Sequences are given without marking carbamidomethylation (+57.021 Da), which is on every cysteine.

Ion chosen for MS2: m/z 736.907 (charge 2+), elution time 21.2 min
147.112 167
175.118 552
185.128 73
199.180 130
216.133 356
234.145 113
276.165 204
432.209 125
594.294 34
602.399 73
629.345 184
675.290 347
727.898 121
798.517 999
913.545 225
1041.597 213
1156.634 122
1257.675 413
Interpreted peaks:
175.118,y1
602.399,y5
798.517,y7
913.545,y8
1041.597,y9
1156.634,y10
1257.675,y11
629.345,y11^2
216.133,b2
432.209,b4
675.290,b6
727.898,p-18^2
Call: SKTDQDPVSVLKR
Confidence: 99%
Other contenders: none
Formula: C62H109N19O22; Bond coverage: 7 of 12; Residues the ladder does not order: S1-K2, P7-V8, S9-K12

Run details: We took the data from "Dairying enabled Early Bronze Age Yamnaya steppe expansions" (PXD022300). Ancient dental calculus from individuals of the western Eurasian steppe, from the Eneolithic to the Late Bronze Age, was analysed by shotgun palaeoproteomics. The aim was to detect dietary milk proteins and their animal source, and to test whether dairying began at the start of the Early Bronze Age. Each run is one individual's calculus extract. Sample conditions: organism: Homo sapiens; material: dental calculus (ancient). The peptides come from proteins digested with trypsin. Data were collected on Q Exactive HF.